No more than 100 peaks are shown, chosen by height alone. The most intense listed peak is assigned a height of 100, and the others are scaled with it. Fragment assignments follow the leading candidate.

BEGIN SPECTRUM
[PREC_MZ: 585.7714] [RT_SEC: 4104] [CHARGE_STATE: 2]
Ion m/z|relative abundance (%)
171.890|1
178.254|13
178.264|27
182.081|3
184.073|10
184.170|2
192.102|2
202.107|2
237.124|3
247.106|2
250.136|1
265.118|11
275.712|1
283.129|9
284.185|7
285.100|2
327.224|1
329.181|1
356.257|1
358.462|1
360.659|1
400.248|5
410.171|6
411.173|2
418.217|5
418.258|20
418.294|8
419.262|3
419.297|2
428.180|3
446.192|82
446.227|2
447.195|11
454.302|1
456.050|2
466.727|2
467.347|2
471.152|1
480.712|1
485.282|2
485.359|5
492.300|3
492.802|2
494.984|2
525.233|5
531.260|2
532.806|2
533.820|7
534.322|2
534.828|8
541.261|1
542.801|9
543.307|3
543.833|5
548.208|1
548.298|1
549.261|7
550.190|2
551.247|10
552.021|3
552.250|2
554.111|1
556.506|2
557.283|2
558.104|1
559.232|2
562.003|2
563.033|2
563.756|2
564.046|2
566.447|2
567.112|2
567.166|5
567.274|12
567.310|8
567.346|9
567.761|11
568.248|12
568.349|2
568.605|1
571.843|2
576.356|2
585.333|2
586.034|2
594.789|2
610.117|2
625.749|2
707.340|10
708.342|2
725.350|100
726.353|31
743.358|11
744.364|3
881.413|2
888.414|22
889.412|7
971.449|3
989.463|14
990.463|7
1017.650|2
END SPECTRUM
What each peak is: 182.081 (y1) | 283.129 (y2) | 446.192 (y3) | 743.358 (y6) | 265.118 (b2) | 428.180 (b3) | 525.233 (b4) | 725.350 (b6) | 888.414 (b7) | 989.463 (b8) | 541.261 (y4-H2O) | 247.106 (b2-H2O) | 410.171 (b3-H2O) | 707.340 (b6-H2O) | 971.449 (b8-H2O) | 237.124 (a2) | 411.173 (b3-H2O isotope) | 447.195 (y3 isotope) | 708.342 (b6-H2O isotope) | 726.353 (b6 isotope) | 744.364 (y6 isotope) | 889.412 (b7 isotope) | 990.463 (b8 isotope)
Shortlist: {"YTYPSIYTY": "very high, 99%"}
Theoretical neutral mass: 1169.5281 Da
Mass error: +0.1 ppm
Cleavages seen: 6 of 8
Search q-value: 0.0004
Source protein: G-protein coupled receptor 12 (GPR12, P47775)
Protein positions: 276-284
Neutral mass: 1169.528 Da
Stretches of unproven order: Y1-T2, S5-I6

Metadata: Sample source (organism): Homo sapiens. The sample: material: brain tumor tissue; clinical group: medulloblastoma; extract: HLA class I immunoprecipitation (W6/32). Data were acquired on peptides that had not been treated with a protease. The measurements used Orbitrap Fusion Lumos as the mass spectrometer and CID for fragmentation.